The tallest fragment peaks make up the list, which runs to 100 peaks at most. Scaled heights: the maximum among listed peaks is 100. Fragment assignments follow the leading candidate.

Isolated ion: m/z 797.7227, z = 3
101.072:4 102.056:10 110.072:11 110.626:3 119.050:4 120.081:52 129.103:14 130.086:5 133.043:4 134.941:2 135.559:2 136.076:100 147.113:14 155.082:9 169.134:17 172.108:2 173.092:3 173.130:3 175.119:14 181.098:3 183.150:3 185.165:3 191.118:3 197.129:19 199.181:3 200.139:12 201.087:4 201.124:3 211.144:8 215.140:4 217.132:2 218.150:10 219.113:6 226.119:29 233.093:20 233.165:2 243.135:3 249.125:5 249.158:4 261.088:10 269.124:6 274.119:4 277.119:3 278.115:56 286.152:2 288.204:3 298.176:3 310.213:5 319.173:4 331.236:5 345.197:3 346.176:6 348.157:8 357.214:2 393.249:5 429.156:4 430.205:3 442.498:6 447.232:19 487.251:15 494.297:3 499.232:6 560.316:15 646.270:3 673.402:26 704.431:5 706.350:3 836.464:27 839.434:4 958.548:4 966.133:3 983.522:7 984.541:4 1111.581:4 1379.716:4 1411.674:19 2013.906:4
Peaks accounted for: y1 = 175.119; y3 = 319.173; y4 = 447.232; y5 = 560.316; y6 = 673.402; y7 = 836.464; y12 = 1411.674; y12^2 = 706.350; b4 = 357.214; y4-NH3 = 430.205; b3-H2O = 226.119; int. PG = 155.082; int. AE-CO = 173.092; int. FA-CO = 191.118; int. AE = 201.087; int. FA = 219.113; int. EF-CO = 249.125; int. PGN = 269.124; int. EF = 277.119; int. FAE = 348.157; int. PGNC[Carbamidomethyl] = 429.156; imm. Q = 101.072; imm. E = 102.056; imm. F = 120.081; imm. C(cam) = 133.043; imm. Y = 136.076
Rank 1: GSVIFAEFEPGNC[Carbamidomethyl]FYLIQSGR, probable, 90%
Formula: C109H159N27O32S
Error: +4.1 ppm
Matched intensity: 52%
Backbone bonds with an ion: 8 of 20
Observed mass: 2390.146 Da
Stretches of unproven order: G1-I4, F5-E9, P10-F14, S19-G20
Likely also present: YNIEPVITITHFEMPLYLAK (3+), giving y1 = 147.113; y2 = 218.150; b2 = 278.115; y3 = 331.236; y4 = 494.297; y6 = 704.431; y9 = 1111.581

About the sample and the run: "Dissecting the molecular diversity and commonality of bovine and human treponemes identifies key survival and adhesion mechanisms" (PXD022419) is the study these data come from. The sample: material: cell pellet. The proteins had been digested by trypsin. Acquired on Q Exactive.